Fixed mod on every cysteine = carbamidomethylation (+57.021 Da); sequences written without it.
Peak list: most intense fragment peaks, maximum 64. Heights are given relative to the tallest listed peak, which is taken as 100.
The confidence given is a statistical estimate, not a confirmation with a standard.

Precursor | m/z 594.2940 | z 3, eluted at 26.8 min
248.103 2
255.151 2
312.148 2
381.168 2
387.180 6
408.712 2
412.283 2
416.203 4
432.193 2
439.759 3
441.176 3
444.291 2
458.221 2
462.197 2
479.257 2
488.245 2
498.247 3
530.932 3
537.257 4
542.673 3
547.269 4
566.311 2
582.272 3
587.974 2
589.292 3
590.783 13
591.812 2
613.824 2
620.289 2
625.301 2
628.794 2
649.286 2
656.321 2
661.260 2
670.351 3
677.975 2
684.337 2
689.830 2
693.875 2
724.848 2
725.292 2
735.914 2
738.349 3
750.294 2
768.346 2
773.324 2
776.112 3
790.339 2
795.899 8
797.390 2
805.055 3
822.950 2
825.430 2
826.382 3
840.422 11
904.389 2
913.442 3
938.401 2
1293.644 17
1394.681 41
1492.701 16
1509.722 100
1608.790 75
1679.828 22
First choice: TAVDTLSYNENEIRR
Confidence: 99%
Close rivals: -
Mods: none
Elemental formula: C74H121N23O28
Theoretical neutral mass: 1779.8751 Da
Backbone bonds with an ion: 8 of 14
Measured neutral mass: 1779.860 Da
Peak assignments: 387.180: b4, 408.712: y6²⁺, 547.269: y8²⁺, 582.272: y9-NH3²⁺, 590.783: y9²⁺, 670.351: y5-NH3, 795.899: y13-H2O²⁺, 840.422: y14²⁺, 913.442: y7-NH3, 1293.644: y10, 1394.681: y11, 1492.701: y12-NH3, 1509.722: y12, 1608.790: y13, 1679.828: y14

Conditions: The enzyme used for digestion was trypsin.